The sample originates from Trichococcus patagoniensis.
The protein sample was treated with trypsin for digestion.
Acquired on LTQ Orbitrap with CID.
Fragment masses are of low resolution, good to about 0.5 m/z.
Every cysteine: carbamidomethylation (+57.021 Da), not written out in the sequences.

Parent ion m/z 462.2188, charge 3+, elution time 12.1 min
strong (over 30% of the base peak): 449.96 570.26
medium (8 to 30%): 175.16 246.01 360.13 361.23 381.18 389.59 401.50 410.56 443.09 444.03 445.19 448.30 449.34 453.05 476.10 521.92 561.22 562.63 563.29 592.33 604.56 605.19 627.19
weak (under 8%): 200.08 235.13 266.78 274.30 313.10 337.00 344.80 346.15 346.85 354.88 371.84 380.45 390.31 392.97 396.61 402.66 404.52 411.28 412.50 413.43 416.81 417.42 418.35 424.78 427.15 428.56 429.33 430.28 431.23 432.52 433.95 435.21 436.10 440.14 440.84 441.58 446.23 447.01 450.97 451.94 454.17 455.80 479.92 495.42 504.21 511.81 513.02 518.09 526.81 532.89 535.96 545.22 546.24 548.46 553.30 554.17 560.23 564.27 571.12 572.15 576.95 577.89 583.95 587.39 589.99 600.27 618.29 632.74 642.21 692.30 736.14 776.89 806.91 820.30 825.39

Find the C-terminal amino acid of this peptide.
R, arginine.

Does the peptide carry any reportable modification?
Yes - oxidation on M7.

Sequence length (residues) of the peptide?
It contains 12 residues.

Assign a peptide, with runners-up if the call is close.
{"MNPHTPM(+15.99)VTGQR": "95%"}

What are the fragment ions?
y10^2 570.26
y11^2 627.19
b5-H2O 563.29
y8^2 453.05
y4-H2O 443.09
b2 246.01
y3 360.13
y9^2 521.92
y1 175.16
y5 560.23

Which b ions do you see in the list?
b2.